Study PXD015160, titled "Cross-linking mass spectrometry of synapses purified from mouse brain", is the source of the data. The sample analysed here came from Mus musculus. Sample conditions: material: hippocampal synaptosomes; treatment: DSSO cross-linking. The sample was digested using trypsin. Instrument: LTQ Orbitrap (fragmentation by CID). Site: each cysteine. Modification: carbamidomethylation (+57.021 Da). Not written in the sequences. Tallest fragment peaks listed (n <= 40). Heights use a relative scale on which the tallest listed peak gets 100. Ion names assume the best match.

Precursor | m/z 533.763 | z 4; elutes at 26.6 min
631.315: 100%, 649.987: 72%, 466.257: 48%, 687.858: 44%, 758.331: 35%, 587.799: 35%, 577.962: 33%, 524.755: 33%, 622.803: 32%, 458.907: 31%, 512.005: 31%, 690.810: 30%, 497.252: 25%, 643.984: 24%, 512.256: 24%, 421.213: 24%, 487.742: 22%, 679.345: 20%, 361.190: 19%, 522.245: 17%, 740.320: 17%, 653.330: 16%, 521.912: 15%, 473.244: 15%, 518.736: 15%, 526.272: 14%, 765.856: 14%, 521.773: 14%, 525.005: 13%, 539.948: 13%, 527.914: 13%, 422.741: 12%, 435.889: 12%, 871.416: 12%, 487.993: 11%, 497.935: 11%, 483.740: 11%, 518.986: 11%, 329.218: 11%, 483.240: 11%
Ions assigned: y12+++ at 421.213, y8++ at 422.741, y13+++ at 458.907, y9++ at 466.257, y19++++ at 487.742, y19++++ 13C at 487.993, y20++++ at 512.005, y20++++ 13C at 512.256, y10-H2O++ at 521.773, y16+++ at 539.948, y17+++ at 577.962, y11++ at 587.799, y12-NH3++ at 622.803, y12++ at 631.315, y19+++ at 649.987, y13-NH3++ at 679.345, y13++ at 687.858, b8-H2O at 740.320, b8 at 758.331, b9 at 871.416
Candidates: {"SPSENGSVISNESGKPSSGRR": "strong"}
PTMs: none
Intensity explained: 66%
Bonds covered: 9 of 20
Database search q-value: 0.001
Residues whose order the peaks leave open: S3-E4, G6-V8, N11-E12, G14-R21